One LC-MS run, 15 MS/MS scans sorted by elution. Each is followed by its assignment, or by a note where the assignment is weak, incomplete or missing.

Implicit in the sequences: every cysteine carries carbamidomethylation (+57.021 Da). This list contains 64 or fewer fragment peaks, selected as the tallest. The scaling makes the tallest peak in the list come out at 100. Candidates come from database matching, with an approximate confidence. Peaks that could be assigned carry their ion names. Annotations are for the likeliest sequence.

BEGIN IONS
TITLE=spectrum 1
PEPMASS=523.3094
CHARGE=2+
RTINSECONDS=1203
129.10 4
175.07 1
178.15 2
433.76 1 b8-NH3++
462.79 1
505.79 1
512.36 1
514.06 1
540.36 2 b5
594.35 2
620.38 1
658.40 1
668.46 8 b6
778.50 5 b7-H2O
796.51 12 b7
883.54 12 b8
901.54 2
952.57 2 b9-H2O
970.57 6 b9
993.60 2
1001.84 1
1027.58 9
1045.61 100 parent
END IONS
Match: KRLAAKQSSG
Confidence: 0.90
Also possible: nothing close
Share of listed intensity explained: 84%
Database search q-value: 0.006

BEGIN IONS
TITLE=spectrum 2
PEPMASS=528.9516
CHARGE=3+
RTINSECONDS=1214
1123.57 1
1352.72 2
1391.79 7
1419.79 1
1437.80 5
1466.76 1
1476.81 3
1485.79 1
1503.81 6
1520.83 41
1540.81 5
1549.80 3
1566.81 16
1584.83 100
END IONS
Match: none found

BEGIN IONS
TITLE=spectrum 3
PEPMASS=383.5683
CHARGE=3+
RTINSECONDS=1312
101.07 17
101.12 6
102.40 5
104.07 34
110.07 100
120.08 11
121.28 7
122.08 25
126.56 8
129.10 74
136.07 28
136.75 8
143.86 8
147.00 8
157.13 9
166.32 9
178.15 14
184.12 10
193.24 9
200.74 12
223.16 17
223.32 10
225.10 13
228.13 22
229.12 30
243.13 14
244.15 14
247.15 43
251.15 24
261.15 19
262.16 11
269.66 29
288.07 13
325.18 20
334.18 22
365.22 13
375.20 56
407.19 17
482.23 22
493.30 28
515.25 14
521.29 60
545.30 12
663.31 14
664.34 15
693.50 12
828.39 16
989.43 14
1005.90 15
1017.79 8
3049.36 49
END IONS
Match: no reliable match

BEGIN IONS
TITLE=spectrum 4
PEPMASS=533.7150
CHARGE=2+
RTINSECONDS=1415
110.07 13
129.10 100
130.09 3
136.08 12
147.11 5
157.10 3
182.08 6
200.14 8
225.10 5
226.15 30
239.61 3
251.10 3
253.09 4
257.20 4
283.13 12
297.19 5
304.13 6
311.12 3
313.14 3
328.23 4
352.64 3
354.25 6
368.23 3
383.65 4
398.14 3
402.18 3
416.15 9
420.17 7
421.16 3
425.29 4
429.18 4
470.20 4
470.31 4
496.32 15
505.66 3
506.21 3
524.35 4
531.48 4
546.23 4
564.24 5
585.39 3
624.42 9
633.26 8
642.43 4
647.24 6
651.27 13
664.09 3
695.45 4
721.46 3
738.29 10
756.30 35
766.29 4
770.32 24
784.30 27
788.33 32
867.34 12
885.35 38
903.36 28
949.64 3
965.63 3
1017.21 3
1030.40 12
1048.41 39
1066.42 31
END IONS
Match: not identified

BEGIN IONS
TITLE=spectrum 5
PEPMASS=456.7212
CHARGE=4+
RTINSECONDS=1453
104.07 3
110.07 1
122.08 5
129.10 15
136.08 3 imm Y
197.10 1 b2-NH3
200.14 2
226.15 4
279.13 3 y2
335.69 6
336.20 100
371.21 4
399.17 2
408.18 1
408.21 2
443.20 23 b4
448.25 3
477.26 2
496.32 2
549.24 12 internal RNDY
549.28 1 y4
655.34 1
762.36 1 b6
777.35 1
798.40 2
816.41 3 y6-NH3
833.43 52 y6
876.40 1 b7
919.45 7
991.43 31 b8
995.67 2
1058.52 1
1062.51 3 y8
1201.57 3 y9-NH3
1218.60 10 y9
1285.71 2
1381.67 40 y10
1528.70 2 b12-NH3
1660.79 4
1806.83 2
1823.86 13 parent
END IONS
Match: GRNDYRNDQRNRPY
Confidence: 0.98
Also possible: nothing close
Share of listed intensity explained: 54%
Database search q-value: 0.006
From protein: TATA-binding protein-associated factor 2N (TAF15, Q92804)

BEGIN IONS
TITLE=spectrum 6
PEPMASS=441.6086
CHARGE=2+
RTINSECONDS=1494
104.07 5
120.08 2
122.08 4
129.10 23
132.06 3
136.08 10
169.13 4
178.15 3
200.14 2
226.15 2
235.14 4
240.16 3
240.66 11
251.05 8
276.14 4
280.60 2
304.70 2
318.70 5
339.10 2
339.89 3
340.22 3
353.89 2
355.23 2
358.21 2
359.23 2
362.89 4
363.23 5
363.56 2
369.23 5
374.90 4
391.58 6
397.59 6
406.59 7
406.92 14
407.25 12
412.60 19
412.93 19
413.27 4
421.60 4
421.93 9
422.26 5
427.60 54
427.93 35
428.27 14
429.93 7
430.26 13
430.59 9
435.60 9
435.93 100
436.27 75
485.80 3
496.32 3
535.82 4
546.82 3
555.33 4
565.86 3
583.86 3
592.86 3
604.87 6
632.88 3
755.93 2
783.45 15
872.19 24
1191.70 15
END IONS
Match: not identified

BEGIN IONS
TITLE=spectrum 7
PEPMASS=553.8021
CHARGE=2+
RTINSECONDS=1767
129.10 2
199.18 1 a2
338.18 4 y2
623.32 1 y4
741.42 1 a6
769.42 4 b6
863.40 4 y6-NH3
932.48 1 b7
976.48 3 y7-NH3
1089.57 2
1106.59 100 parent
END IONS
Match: ILQEREYR
Confidence: 0.90
Also possible: nothing close
Share of listed intensity explained: 97%
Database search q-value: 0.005

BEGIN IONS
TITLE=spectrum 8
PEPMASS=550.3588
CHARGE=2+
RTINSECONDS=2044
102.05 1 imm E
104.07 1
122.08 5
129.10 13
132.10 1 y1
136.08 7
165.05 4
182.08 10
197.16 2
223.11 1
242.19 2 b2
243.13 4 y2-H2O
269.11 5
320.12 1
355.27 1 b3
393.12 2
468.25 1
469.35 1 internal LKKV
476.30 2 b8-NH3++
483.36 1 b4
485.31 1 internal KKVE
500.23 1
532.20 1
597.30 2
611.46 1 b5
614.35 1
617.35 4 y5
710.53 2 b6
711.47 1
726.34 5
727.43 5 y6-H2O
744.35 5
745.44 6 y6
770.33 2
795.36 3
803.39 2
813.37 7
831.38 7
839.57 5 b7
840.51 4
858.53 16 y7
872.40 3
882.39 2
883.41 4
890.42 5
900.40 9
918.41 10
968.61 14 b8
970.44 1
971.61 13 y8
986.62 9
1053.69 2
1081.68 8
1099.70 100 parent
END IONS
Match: KLLKKVEEL
Confidence: 0.99
Also possible: nothing close
Share of listed intensity explained: 55%
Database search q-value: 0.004
From protein: FERM domain-containing protein 4B (FRMD4B, Q9Y2L6)

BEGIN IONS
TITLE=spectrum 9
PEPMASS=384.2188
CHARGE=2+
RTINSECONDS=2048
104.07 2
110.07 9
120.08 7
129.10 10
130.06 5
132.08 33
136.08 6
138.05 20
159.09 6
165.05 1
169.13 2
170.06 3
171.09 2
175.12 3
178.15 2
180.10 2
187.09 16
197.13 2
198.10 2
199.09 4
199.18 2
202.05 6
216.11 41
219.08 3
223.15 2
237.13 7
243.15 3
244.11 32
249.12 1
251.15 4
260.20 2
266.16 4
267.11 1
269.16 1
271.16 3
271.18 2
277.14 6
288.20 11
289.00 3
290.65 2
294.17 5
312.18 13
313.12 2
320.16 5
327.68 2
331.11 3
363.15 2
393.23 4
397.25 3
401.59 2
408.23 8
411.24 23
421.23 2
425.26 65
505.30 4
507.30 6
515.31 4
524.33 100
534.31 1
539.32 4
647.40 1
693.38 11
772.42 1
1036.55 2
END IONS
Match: unassigned

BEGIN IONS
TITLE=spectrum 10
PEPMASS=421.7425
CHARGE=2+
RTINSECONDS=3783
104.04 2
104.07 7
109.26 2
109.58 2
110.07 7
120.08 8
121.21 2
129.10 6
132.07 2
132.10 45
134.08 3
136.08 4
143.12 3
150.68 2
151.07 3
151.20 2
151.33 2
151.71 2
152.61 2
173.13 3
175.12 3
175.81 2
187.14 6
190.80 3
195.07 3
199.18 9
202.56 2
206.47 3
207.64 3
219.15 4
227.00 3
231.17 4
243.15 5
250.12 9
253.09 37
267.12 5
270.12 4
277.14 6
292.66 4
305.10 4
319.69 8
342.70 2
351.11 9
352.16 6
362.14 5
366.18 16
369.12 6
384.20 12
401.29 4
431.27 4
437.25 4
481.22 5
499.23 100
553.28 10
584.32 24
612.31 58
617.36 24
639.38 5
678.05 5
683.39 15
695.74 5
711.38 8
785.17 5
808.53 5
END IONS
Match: unknown

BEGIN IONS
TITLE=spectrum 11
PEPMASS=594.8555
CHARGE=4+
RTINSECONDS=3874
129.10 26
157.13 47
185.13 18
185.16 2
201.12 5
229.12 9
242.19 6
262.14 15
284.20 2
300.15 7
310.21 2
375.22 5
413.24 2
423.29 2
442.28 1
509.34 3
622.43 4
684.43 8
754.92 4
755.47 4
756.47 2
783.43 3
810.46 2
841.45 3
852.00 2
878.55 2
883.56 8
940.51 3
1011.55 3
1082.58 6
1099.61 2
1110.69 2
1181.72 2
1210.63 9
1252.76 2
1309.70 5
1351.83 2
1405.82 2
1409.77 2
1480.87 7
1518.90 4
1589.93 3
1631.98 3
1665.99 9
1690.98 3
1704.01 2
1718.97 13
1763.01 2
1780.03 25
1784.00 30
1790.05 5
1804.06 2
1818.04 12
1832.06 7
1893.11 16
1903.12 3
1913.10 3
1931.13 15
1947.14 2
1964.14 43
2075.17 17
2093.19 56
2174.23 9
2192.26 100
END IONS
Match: unidentified

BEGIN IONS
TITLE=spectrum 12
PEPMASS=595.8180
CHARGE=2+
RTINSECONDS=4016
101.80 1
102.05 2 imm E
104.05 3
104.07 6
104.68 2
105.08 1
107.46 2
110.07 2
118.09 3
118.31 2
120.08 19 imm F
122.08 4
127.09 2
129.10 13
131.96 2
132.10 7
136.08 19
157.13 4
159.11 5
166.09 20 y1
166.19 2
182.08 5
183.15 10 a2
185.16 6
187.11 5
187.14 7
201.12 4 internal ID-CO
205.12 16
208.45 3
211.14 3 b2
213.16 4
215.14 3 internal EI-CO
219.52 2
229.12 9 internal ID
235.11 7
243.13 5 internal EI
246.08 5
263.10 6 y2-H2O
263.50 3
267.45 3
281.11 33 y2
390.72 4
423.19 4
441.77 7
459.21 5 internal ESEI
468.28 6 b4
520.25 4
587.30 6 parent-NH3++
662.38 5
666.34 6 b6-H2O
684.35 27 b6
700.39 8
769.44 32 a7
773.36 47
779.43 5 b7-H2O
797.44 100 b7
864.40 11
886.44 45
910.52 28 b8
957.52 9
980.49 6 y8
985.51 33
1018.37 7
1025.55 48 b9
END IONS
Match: PIKESEIIDF
Confidence: 0.95
Also possible: nothing close
Share of listed intensity explained: 54%
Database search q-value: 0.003
From protein: Small ribosomal subunit protein uS5 (RPS2, P15880)

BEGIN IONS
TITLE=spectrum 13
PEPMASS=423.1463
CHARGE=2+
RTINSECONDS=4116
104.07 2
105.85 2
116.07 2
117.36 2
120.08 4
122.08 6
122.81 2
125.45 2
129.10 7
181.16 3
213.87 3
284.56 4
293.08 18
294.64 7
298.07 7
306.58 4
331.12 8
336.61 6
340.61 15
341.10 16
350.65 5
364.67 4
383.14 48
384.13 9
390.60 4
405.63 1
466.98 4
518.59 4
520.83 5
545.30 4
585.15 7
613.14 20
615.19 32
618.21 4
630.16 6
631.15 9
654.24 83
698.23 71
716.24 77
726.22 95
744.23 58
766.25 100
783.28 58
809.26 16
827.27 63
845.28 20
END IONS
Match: no confident match

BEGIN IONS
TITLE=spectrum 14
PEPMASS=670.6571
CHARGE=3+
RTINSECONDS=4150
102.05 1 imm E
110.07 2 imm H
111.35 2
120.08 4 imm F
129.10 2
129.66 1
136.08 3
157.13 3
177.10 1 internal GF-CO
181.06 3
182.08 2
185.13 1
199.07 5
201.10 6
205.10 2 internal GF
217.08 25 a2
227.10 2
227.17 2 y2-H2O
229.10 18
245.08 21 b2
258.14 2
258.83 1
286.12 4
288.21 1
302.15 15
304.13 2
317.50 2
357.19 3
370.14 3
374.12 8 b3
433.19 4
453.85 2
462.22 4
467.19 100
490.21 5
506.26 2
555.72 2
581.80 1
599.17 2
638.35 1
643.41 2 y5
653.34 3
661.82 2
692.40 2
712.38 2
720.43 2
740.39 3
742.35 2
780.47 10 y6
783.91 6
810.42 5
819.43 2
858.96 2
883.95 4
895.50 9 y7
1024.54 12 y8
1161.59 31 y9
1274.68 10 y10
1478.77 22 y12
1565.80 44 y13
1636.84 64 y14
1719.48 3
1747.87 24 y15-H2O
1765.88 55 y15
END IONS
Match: DEEASGFIHEDHLRELL
Confidence: 0.99
Also possible: nothing close
Share of listed intensity explained: 59%
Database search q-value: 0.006
From protein: Myosin regulatory light polypeptide 9 (MYL9, P24844)

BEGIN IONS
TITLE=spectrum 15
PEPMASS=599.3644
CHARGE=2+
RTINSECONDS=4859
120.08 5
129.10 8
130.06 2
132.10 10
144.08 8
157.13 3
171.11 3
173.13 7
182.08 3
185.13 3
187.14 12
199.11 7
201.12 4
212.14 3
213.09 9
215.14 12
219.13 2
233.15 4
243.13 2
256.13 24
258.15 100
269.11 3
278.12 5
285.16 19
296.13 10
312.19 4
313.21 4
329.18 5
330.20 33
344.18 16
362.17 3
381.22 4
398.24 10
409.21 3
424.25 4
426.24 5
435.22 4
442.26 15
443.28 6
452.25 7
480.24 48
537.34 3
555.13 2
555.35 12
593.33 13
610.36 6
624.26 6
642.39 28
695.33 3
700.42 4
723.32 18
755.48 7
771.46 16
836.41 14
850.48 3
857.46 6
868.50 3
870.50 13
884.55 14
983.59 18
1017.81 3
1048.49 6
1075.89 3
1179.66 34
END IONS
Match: unassigned

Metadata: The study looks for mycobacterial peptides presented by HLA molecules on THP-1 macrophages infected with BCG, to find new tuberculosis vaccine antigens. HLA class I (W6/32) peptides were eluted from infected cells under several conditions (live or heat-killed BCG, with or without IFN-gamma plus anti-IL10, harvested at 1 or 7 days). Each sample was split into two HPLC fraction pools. Sample details: organism: Homo sapiens infected with Mycobacterium bovis BCG; strain: THP-1; material: macrophage-like cells (PMA-differentiated); treatment: infection with BCG-GFP; extract: HLA class I-bound peptides (W6/32 immunoprecipitation); fraction: pooled odd HPLC fractions. No digest: the peptides were measured without adding a protease. The spectra were recorded on Orbitrap Fusion Lumos.